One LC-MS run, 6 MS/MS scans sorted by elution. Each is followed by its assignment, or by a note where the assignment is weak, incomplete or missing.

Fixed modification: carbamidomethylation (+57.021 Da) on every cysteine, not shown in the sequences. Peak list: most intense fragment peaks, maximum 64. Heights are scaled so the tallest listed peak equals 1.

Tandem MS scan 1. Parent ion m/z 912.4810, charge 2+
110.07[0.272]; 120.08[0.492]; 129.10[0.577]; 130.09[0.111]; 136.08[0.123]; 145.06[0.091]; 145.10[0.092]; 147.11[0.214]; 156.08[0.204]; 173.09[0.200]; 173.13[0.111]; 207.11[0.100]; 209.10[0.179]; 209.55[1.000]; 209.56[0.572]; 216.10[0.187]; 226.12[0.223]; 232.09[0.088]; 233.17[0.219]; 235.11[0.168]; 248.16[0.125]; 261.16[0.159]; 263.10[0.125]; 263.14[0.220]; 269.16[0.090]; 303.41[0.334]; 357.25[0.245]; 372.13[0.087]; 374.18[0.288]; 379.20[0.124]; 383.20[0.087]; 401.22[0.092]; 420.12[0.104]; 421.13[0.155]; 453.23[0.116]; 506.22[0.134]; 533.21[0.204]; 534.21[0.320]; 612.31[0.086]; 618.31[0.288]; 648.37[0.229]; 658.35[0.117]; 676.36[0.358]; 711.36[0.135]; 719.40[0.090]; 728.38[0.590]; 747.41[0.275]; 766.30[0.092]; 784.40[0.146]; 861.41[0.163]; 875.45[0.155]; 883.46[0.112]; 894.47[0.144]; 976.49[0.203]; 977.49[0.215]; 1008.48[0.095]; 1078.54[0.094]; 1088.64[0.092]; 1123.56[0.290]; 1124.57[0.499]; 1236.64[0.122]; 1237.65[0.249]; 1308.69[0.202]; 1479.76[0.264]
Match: TNKGNAIFTFPNCPIK as its M+2 isotope
Confidence in the match: fairly high, 85%
Other candidates: TNKGN(deam)AIFTFPNCPIK as its M+1 isotope (very low, 15%)
Modified residues: only the fixed ones
Theoretical neutral mass: 1820.9243 Da
Cleavages seen: 9 of 15
Annotation (best match):
110.07[0.272] = none; 120.08[0.492] = F immonium; 129.10[0.577] = y1-H2O; 130.09[0.111] = y1-NH3; 136.08[0.123] = none; 145.06[0.091] = none; 145.10[0.092] = none; 147.11[0.214] = y1; 156.08[0.204] = none; 173.09[0.200] = none; 173.13[0.111] = none; 207.11[0.100] = none; 209.10[0.179] = none; 209.55[1.000] = none; 209.56[0.572] = none; 216.10[0.187] = b2; 226.12[0.223] = none; 232.09[0.088] = none; 233.17[0.219] = none; 235.11[0.168] = none; 248.16[0.125] = none; 261.16[0.159] = none; 263.10[0.125] = none; 263.14[0.220] = none; 269.16[0.090] = none; 303.41[0.334] = none; 357.25[0.245] = y3; 372.13[0.087] = PNC internal; 374.18[0.288] = none; 379.20[0.124] = none; 383.20[0.087] = b4-H2O; 401.22[0.092] = b4; 420.12[0.104] = none; 421.13[0.155] = none; 453.23[0.116] = none; 506.22[0.134] = none; 533.21[0.204] = none; 534.21[0.320] = none; 612.31[0.086] = none; 618.31[0.288] = none; 648.37[0.229] = none; 658.35[0.117] = none; 676.36[0.358] = none; 711.36[0.135] = y12++; 719.40[0.090] = none; 728.38[0.590] = y6; 747.41[0.275] = none; 766.30[0.092] = none; 784.40[0.146] = none; 861.41[0.163] = none; 875.45[0.155] = y7; 883.46[0.112] = none; 894.47[0.144] = none; 976.49[0.203] = y8; 977.49[0.215] = y8 13C; 1008.48[0.095] = none; 1078.54[0.094] = none; 1088.64[0.092] = none; 1123.56[0.290] = y9; 1124.57[0.499] = y9 13C; 1236.64[0.122] = y10; 1237.65[0.249] = y10 13C; 1308.69[0.202] = none; 1479.76[0.264] = none

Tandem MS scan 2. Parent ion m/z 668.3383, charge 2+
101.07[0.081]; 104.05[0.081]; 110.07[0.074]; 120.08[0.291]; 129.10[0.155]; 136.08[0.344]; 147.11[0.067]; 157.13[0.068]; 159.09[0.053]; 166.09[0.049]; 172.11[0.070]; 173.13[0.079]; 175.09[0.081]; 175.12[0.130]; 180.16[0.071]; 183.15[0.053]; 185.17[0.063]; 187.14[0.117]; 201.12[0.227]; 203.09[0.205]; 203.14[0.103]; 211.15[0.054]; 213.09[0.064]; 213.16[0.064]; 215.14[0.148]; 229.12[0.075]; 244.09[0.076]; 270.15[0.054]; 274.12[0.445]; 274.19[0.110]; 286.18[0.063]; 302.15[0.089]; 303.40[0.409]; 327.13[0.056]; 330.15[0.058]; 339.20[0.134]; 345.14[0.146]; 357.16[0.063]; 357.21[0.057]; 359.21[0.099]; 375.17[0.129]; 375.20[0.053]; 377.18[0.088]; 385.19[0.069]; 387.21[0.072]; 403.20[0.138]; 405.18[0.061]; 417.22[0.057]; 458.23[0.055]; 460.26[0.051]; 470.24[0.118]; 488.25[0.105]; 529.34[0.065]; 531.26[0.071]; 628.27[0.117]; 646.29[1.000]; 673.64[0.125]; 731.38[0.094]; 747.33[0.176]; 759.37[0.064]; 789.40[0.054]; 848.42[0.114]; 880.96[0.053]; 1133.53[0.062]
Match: MAALTPGFTGADIA
Confidence in the match: medium, 80%
Annotation:
101.07[0.081] = none; 104.05[0.081] = M immonium; 110.07[0.074] = none; 120.08[0.291] = F immonium; 129.10[0.155] = none; 136.08[0.344] = none; 147.11[0.067] = none; 157.13[0.068] = none; 159.09[0.053] = none; 166.09[0.049] = none; 172.11[0.070] = none; 173.13[0.079] = none; 175.09[0.081] = a2; 175.12[0.130] = none; 180.16[0.071] = none; 183.15[0.053] = none; 185.17[0.063] = none; 187.14[0.117] = none; 201.12[0.227] = none; 203.09[0.205] = b2; 203.14[0.103] = y2; 211.15[0.054] = none; 213.09[0.064] = none; 213.16[0.064] = none; 215.14[0.148] = none; 229.12[0.075] = none; 244.09[0.076] = GAD internal; 270.15[0.054] = none; 274.12[0.445] = b3; 274.19[0.110] = none; 286.18[0.063] = ALT internal; 302.15[0.089] = PGF internal; 303.40[0.409] = none; 327.13[0.056] = none; 330.15[0.058] = none; 339.20[0.134] = none; 345.14[0.146] = TGAD internal; 357.16[0.063] = none; 357.21[0.057] = AALT internal; 359.21[0.099] = a4; 375.17[0.129] = none; 375.20[0.053] = none; 377.18[0.088] = FTGA internal; 385.19[0.069] = none; 387.21[0.072] = b4; 403.20[0.138] = TPGF internal; 405.18[0.061] = none; 417.22[0.057] = none; 458.23[0.055] = none; 460.26[0.051] = a5; 470.24[0.118] = b5-H2O; 488.25[0.105] = b5; 529.34[0.065] = none; 531.26[0.071] = PGFTGA internal; 628.27[0.117] = none; 646.29[1.000] = none; 673.64[0.125] = none; 731.38[0.094] = none; 747.33[0.176] = none; 759.37[0.064] = none; 789.40[0.054] = b8; 848.42[0.114] = y9; 880.96[0.053] = none; 1133.53[0.062] = b12

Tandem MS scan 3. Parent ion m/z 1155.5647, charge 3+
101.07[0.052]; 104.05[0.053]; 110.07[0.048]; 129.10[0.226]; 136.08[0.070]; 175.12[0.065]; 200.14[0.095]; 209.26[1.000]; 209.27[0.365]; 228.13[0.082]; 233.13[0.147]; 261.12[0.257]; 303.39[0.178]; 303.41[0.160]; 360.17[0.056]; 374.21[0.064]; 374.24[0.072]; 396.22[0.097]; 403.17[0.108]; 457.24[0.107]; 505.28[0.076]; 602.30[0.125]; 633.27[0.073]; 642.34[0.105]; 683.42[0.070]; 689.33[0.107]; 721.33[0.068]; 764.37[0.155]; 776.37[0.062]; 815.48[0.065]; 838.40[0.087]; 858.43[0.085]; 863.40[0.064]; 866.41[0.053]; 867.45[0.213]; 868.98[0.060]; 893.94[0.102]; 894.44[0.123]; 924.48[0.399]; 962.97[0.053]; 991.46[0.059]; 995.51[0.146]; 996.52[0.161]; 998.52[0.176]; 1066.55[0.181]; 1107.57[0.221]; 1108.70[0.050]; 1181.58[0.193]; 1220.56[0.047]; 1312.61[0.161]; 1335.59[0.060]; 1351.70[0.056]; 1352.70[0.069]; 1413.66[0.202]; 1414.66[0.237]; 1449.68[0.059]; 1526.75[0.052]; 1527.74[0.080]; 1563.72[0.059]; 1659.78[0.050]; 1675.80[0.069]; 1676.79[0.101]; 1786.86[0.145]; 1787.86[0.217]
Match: AKCELSSSQQTDINLPYLTMDAAGPQHMNLK as its M+3 isotope
Confidence in the match: high, 98%
Modified residues: only the fixed ones
Theoretical neutral mass: 3460.6425 Da
Cleavages seen: 21 of 30
Annotation:
101.07[0.052] = Q immonium; 104.05[0.053] = M immonium; 110.07[0.048] = H immonium; 129.10[0.226] = y1-H2O; 136.08[0.070] = Y immonium; 175.12[0.065] = none; 200.14[0.095] = b2; 209.26[1.000] = none; 209.27[0.365] = none; 228.13[0.082] = none; 233.13[0.147] = none; 261.12[0.257] = none; 303.39[0.178] = none; 303.41[0.160] = none; 360.17[0.056] = b3; 374.21[0.064] = LPY internal; 374.24[0.072] = y3; 396.22[0.097] = none; 403.17[0.108] = CEL internal; 457.24[0.107] = none; 505.28[0.076] = y4; 602.30[0.125] = b5; 633.27[0.073] = none; 642.34[0.105] = y5; 683.42[0.070] = none; 689.33[0.107] = b6; 721.33[0.068] = PYLTMD internal; 764.37[0.155] = none; 776.37[0.062] = b7; 815.48[0.065] = none; 838.40[0.087] = b15++; 858.43[0.085] = none; 863.40[0.064] = b8; 866.41[0.053] = none; 867.45[0.213] = y7; 868.98[0.060] = none; 893.94[0.102] = y16++; 894.44[0.123] = y16++ 13C; 924.48[0.399] = y8; 962.97[0.053] = none; 991.46[0.059] = b9; 995.51[0.146] = y9; 996.52[0.161] = y9 13C; 998.52[0.176] = none; 1066.55[0.181] = y10; 1107.57[0.221] = none; 1108.70[0.050] = none; 1181.58[0.193] = y11; 1220.56[0.047] = b11; 1312.61[0.161] = y12; 1335.59[0.060] = b12; 1351.70[0.056] = none; 1352.70[0.069] = none; 1413.66[0.202] = y13; 1414.66[0.237] = y13 13C; 1449.68[0.059] = none; 1526.75[0.052] = y14; 1527.74[0.080] = y14 13C; 1563.72[0.059] = none; 1659.78[0.050] = none; 1675.80[0.069] = b15; 1676.79[0.101] = b15 13C; 1786.86[0.145] = y16; 1787.86[0.217] = y16 13C

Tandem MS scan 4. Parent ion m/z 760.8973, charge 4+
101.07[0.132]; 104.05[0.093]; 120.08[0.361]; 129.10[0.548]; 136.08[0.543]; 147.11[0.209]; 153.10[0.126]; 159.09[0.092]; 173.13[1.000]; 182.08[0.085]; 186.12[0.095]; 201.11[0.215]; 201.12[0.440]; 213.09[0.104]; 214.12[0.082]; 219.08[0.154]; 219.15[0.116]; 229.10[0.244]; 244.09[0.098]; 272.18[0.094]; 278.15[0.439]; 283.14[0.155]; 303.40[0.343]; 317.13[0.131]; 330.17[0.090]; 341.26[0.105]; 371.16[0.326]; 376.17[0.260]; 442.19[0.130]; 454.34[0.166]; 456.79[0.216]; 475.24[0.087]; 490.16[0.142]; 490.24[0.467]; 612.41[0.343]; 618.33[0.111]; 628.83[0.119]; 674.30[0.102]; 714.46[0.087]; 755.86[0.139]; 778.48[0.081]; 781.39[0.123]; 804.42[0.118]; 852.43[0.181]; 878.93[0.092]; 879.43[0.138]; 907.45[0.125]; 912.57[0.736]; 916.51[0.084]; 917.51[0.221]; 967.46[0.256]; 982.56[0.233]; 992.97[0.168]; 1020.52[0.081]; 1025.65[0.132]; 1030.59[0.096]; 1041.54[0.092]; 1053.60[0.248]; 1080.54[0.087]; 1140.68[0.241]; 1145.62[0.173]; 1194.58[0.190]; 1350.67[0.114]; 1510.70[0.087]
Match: KVIISAPSADAPMFVCGVNLDAYKPDMK as its M+3 isotope
Confidence in the match: fairly high, 90%
Modified residues: only the fixed ones
Theoretical neutral mass: 3036.5123 Da
Cleavages seen: 17 of 27
Annotation:
101.07[0.132] = none; 104.05[0.093] = M immonium; 120.08[0.361] = F immonium; 129.10[0.548] = y1-H2O; 136.08[0.543] = Y immonium; 147.11[0.209] = y1; 153.10[0.126] = none; 159.09[0.092] = none; 173.13[1.000] = none; 182.08[0.085] = none; 186.12[0.095] = none; 201.11[0.215] = none; 201.12[0.440] = none; 213.09[0.104] = none; 214.12[0.082] = none; 219.08[0.154] = none; 219.15[0.116] = none; 229.10[0.244] = none; 244.09[0.098] = none; 272.18[0.094] = none; 278.15[0.439] = y2; 283.14[0.155] = none; 303.40[0.343] = none; 317.13[0.131] = VCG internal; 330.17[0.090] = none; 341.26[0.105] = b3; 371.16[0.326] = PSAD internal; 376.17[0.260] = PMF internal; 442.19[0.130] = PSADA internal; 454.34[0.166] = b4; 456.79[0.216] = none; 475.24[0.087] = PMFV internal; 490.16[0.142] = none; 490.24[0.467] = y4; 612.41[0.343] = b6; 618.33[0.111] = y5; 628.83[0.119] = none; 674.30[0.102] = none; 714.46[0.087] = none; 755.86[0.139] = y13++; 778.48[0.081] = b8-H2O; 781.39[0.123] = y6; 804.42[0.118] = none; 852.43[0.181] = y7; 878.93[0.092] = y15++; 879.43[0.138] = y15++ 13C; 907.45[0.125] = none; 912.57[0.736] = none; 916.51[0.084] = none; 917.51[0.221] = none; 967.46[0.256] = y8; 982.56[0.233] = b10; 992.97[0.168] = y17++; 1020.52[0.081] = none; 1025.65[0.132] = none; 1030.59[0.096] = none; 1041.54[0.092] = none; 1053.60[0.248] = b11; 1080.54[0.087] = y9; 1140.68[0.241] = none; 1145.62[0.173] = none; 1194.58[0.190] = y10; 1350.67[0.114] = y12; 1510.70[0.087] = y13

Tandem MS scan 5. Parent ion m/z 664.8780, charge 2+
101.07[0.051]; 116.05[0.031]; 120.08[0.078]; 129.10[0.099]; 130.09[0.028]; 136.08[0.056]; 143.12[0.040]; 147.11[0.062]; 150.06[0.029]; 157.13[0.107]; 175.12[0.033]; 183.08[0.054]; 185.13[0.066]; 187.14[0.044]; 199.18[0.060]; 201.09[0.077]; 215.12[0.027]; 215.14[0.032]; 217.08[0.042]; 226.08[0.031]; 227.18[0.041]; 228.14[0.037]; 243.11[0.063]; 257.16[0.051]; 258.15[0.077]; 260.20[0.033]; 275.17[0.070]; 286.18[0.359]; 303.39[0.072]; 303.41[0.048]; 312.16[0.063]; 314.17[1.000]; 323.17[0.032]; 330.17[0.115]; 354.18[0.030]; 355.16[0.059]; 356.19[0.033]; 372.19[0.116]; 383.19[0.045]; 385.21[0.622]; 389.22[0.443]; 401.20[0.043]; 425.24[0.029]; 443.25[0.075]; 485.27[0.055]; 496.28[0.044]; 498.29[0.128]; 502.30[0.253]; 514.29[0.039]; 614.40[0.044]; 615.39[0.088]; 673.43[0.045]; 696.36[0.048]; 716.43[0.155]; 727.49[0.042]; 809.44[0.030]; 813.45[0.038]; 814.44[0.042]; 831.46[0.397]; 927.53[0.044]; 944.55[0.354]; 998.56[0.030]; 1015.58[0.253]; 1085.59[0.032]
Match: (fo)-TALAIDTIINQK
Confidence in the match: fairly high, 90%
Modified residues: formylation on the N-terminus
Theoretical neutral mass: 1327.7347 Da
Cleavages seen: 10 of 11
Annotation:
101.07[0.051] = Q immonium; 116.05[0.031] = none; 120.08[0.078] = none; 129.10[0.099] = y1-H2O; 130.09[0.028] = y1-NH3; 136.08[0.056] = none; 143.12[0.040] = none; 147.11[0.062] = y1; 150.06[0.029] = none; 157.13[0.107] = AL-CO internal; 175.12[0.033] = none; 183.08[0.054] = b2-H2O; 185.13[0.066] = AL internal; 187.14[0.044] = TI-CO internal; 199.18[0.060] = II-CO internal; 201.09[0.077] = b2; 215.12[0.027] = none; 215.14[0.032] = TI internal; 217.08[0.042] = DT internal; 226.08[0.031] = none; 227.18[0.041] = II internal; 228.14[0.037] = IN internal; 243.11[0.063] = NQ internal; 257.16[0.051] = y2-H2O; 258.15[0.077] = y2-NH3; 260.20[0.033] = none; 275.17[0.070] = y2; 286.18[0.359] = a3; 303.39[0.072] = none; 303.41[0.048] = none; 312.16[0.063] = IDT-H2O internal; 314.17[1.000] = b3; 323.17[0.032] = none; 330.17[0.115] = IDT internal; 354.18[0.030] = none; 355.16[0.059] = none; 356.19[0.033] = INQ internal; 372.19[0.116] = y3-NH3; 383.19[0.045] = none; 385.21[0.622] = b4; 389.22[0.443] = y3; 401.20[0.043] = AIDT internal; 425.24[0.029] = none; 443.25[0.075] = IDTI internal; 485.27[0.055] = y4-NH3; 496.28[0.044] = none; 498.29[0.128] = b5; 502.30[0.253] = y4; 514.29[0.039] = none; 614.40[0.044] = none; 615.39[0.088] = y5; 673.43[0.045] = none; 696.36[0.048] = b7-H2O; 716.43[0.155] = y6; 727.49[0.042] = none; 809.44[0.030] = b8-H2O; 813.45[0.038] = y7-H2O; 814.44[0.042] = y7-NH3; 831.46[0.397] = y7; 927.53[0.044] = y8-NH3; 944.55[0.354] = y8; 998.56[0.030] = y9-NH3; 1015.58[0.253] = y9; 1085.59[0.032] = none

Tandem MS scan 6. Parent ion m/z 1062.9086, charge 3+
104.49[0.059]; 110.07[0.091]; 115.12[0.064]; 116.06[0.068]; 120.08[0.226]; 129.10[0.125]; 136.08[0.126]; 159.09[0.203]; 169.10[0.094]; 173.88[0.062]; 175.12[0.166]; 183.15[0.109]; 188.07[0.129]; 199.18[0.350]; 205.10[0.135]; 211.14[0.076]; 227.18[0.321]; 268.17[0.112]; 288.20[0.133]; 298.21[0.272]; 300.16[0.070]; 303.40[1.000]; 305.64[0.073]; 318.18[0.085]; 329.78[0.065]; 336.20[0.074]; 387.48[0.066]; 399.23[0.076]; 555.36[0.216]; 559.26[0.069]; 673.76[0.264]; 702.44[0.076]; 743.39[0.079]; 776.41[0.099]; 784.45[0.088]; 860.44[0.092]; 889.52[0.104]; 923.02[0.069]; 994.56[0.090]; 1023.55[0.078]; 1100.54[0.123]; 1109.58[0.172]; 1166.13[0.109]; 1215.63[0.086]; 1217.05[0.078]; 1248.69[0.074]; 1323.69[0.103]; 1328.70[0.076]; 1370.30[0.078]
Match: IIAIDVNDPLASKVNDIADVDQYFPGLLR as its M+2 isotope
Confidence in the match: fairly high, 85%
Modified residues: none
Theoretical neutral mass: 3183.6816 Da
Cleavages seen: 7 of 28
Annotation:
104.49[0.059] = none; 110.07[0.091] = none; 115.12[0.064] = none; 116.06[0.068] = none; 120.08[0.226] = F immonium; 129.10[0.125] = none; 136.08[0.126] = Y immonium; 159.09[0.203] = none; 169.10[0.094] = none; 173.88[0.062] = none; 175.12[0.166] = y1; 183.15[0.109] = none; 188.07[0.129] = none; 199.18[0.350] = a2; 205.10[0.135] = none; 211.14[0.076] = none; 227.18[0.321] = b2; 268.17[0.112] = PGL internal; 288.20[0.133] = y2; 298.21[0.272] = b3; 300.16[0.070] = AID internal; 303.40[1.000] = none; 305.64[0.073] = none; 318.18[0.085] = none; 329.78[0.065] = none; 336.20[0.074] = none; 387.48[0.066] = none; 399.23[0.076] = AIDV internal; 555.36[0.216] = y5; 559.26[0.069] = none; 673.76[0.264] = none; 702.44[0.076] = y6; 743.39[0.079] = none; 776.41[0.099] = none; 784.45[0.088] = none; 860.44[0.092] = none; 889.52[0.104] = none; 923.02[0.069] = b18-H2O++; 994.56[0.090] = none; 1023.55[0.078] = none; 1100.54[0.123] = none; 1109.58[0.172] = none; 1166.13[0.109] = y21++; 1215.63[0.086] = none; 1217.05[0.078] = none; 1248.69[0.074] = none; 1323.69[0.103] = none; 1328.70[0.076] = none; 1370.30[0.078] = none

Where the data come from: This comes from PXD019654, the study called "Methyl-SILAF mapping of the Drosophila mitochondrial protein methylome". This one is from Drosophila melanogaster. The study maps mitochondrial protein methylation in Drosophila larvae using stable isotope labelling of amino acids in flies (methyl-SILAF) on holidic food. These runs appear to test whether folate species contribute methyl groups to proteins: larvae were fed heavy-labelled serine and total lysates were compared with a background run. Larvae grown on holidic food with light or isotope-labelled serine; total larval proteins reduced, alkylated, trypsin-digested, desalted on C18; LC-MS/MS on Q Exactive HF. The digest was prepared with trypsin. Precursor fragmentation: HCD.